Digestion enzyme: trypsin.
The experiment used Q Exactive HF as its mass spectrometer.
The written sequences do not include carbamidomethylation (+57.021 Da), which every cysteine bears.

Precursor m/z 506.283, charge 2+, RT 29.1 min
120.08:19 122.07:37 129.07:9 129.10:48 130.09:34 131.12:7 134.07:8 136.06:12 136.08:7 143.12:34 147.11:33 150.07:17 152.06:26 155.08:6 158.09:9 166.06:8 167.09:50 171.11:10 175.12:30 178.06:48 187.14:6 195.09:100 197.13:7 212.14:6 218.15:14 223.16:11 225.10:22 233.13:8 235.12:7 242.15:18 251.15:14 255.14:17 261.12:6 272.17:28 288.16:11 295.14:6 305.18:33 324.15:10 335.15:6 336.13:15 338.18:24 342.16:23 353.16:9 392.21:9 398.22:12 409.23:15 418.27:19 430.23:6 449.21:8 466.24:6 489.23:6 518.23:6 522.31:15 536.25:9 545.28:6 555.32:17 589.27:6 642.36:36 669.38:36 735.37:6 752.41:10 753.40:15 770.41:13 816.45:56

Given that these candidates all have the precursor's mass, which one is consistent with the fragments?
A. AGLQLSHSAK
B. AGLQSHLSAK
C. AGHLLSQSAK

B, namely AGLQSHLSAK.

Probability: 0.99
Labelled peaks: 147.11 y1, 218.15 y2, 305.18 y3, 418.27 y4, 555.32 y5, 642.36 y6, 770.41 y7, 129.07 b2, 242.15 b3, 129.10 y1-H2O, 130.09 y1-NH3, 288.16 y3-NH3, 752.41 y7-H2O, 753.40 y7-NH3, 335.15 int QSH-H2O, 338.18 int SHL, 353.16 int QSH, 466.24 int LQSH